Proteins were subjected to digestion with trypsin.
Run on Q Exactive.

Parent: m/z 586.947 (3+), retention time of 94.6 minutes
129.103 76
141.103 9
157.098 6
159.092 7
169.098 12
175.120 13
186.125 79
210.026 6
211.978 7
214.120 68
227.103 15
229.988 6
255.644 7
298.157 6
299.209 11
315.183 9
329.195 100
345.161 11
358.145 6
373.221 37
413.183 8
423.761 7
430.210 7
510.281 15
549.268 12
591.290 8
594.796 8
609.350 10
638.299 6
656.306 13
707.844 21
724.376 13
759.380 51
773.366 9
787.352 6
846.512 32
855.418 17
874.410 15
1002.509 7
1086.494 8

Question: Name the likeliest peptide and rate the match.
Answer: NVMPEWKDPAFDPGR, secure, 99%

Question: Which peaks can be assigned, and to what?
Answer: {"329.195": "y3", "186.125": "a2", "214.120": "b2", "759.380": "y7", "707.844": "y12 2+", "227.103": "internal PE", "874.410": "y8", "175.120": "y1", "656.306": "internal PEWKD", "169.098": "internal PA", "345.161": "b3", "315.183": "internal WK", "773.366": "y13 2+", "141.103": "internal PA-CO", "413.183": "internal PEW", "591.290": "y5", "594.796": "y10 2+", "430.210": "internal WKD", "1002.509": "y9", "159.092": "Imm-W", "358.145": "internal MPE"}
Probably co-isolated: LKGFDENVMDVHPTR, charge 3, m/z 586.63; its peaks: b3 299.209, y3 373.221, y4 510.281, y5 609.350, y6 724.376, y7 855.418